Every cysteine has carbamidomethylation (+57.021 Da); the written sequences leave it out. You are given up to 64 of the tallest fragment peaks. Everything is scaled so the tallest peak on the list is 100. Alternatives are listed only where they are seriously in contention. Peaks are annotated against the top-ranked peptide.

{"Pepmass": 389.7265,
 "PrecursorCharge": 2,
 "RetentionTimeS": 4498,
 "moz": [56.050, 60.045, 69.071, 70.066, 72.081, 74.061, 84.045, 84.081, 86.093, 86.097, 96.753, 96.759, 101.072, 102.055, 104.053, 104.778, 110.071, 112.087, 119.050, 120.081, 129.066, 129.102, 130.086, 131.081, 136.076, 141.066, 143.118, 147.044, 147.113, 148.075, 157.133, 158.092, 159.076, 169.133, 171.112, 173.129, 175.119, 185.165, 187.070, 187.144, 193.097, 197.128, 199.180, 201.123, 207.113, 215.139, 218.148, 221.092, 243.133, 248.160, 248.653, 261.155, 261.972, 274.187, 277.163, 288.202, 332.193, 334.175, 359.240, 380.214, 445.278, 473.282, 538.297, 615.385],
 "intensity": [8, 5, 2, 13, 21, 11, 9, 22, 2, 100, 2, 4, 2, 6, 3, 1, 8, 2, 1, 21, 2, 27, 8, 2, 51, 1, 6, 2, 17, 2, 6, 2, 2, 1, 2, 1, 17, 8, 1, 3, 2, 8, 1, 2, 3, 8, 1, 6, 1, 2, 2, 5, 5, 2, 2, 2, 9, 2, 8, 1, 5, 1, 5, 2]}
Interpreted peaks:
mz,ion
86.10,immonium L/I
136.08,immonium Y
129.10,y_1-H2O
84.08,immonium K-NH3
147.11,y_1
332.19,y_3
130.09,y_1-NH3
143.12,int. GL-CO
221.09,b_2
445.28,y_4
261.16,y_2
171.11,int. GL
615.39,y_6
193.10,a_2
334.18,b_3
Suggested sequence: YGLIANK [0.99]
Mods: none | Chemical formula: C36H59N9O10 | Precursor error: -0.1 ppm | Share of listed intensity explained: 53% | Bond coverage: 6 of 6 | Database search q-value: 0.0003 | Neutral mass: 777.438 Da | Order not fixed by the main ion series: none

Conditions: This sample is of Trichoplax sp. H2 origin. Experimental condition: material: whole animals. Proteins were cut into peptides with trypsin. Acquisition: HCD on Q Exactive.